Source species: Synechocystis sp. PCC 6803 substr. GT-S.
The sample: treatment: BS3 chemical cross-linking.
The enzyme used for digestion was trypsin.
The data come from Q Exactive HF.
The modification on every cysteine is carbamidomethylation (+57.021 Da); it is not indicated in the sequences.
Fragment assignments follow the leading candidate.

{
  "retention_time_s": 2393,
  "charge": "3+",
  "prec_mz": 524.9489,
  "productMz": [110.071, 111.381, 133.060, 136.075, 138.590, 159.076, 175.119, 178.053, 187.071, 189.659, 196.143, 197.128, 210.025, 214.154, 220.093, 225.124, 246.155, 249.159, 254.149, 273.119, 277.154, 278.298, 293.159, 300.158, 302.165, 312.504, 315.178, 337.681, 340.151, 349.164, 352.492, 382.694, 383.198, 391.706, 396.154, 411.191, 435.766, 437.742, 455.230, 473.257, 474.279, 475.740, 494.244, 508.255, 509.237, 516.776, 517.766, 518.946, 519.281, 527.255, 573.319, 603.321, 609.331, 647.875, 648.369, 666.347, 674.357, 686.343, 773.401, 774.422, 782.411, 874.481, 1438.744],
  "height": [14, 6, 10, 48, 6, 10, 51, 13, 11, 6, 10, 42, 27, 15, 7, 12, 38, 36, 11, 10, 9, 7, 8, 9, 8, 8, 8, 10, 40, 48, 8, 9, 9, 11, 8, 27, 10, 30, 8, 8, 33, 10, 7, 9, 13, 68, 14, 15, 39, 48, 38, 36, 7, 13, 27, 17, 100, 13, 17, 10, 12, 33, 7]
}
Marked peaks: 175.119 -> y1 +R | 474.279 -> y4 +GNK | 603.321 -> y5 +E | 302.165 -> y5^2+ | 674.357 -> y6 +A | 337.681 -> y6^2+ | 874.481 -> y8 +TV | 437.742 -> y8^2+ | 473.257 -> y9^2+ +A | 516.776 -> y10^2+ +S | 573.319 -> y11^2+ +L | 666.347 -> y13^2+ +DA | 293.159 -> y5-18^2+ | 508.255 -> y10-17^2+ | 225.124 -> b2-17 | 340.151 -> b3-17 | 411.191 -> b4-17 | 782.411 -> b8-18 | 214.154 -> a2 | 518.946 -> prec-18^3+ | 519.281 -> prec-17^3+ | 159.076 -> int(SA) | 187.071 -> int(DA) | 300.158 -> int(LDA)
Candidates, best first: {"QLDALSATVAEGNKR": 0.99}
Calculated mass: 1571.8267 Da
Error: -1.2 ppm
Explained intensity: 51%
Bonds covered: 9 of 14
Neutral mass: 1571.825 Da
Termini: one end was not made by the enzyme
Order not shown by the fragments: Q1-L2, D3-A4, T8-V9, G12-K14